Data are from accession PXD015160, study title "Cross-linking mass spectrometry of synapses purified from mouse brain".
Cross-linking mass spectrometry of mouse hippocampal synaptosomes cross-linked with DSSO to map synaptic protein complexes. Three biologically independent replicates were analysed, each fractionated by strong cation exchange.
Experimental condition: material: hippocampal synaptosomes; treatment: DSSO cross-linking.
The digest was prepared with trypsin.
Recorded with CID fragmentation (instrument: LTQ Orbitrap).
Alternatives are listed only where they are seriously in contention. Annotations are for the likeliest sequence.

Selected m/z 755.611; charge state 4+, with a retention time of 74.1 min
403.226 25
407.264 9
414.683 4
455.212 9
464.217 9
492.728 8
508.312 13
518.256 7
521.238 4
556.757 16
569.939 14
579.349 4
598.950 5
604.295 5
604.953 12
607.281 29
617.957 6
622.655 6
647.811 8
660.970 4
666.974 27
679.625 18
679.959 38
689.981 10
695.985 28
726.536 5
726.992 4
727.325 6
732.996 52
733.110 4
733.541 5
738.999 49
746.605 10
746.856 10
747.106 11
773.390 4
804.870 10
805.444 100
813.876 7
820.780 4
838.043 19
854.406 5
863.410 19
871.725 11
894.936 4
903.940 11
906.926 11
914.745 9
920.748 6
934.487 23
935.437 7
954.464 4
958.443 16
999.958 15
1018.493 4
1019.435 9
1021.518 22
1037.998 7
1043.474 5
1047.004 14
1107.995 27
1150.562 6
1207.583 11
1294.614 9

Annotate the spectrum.
407.264 → y3
508.312 → y4
579.349 → y5
805.444 → y7
403.226 → y7^2
934.487 → y8
1021.518 → y9
1150.562 → y10
1207.583 → y11
604.295 → y11^2
1294.614 → y12
647.811 → y12^2
903.940 → y18^2
954.464 → y19^2
1018.493 → y21^2
1047.004 → y22^2
414.683 → b8^2
464.217 → b9^2
492.728 → b10^2
521.238 → b11^2
556.757 → b12^2
607.281 → b13^2
813.876 → b18^2
863.410 → b19^2
906.926 → b20^2
604.953 → b20^3
935.437 → b21^2
999.958 → b22^2
666.974 → b22^3
1043.474 → b23^2
695.985 → b23^3
1107.995 → b24^2
738.999 → b24^3
838.043 → b27^3
871.725 → b28^3
920.748 → b29^3
958.443 → b30^3
894.936 → y18-H2O^2
1037.998 → y22-H2O^2
455.212 → b9-H2O^2
804.870 → b18-H2O^2
854.406 → b19-H2O^2

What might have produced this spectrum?
RHSSTGDSVGGATPATGSVSGESEPEATFLK
Confidence: 0.99
Not ruled out: none close

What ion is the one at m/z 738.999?
At m/z 738.999 the ion is b24^3, which denotes the first 24 residues (RHSSTGDSVGGATPATGSVSGESE), charge 3+.

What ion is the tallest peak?
m/z 805.444 = y7; the last 7 residues (PEATFLK), charge 1+.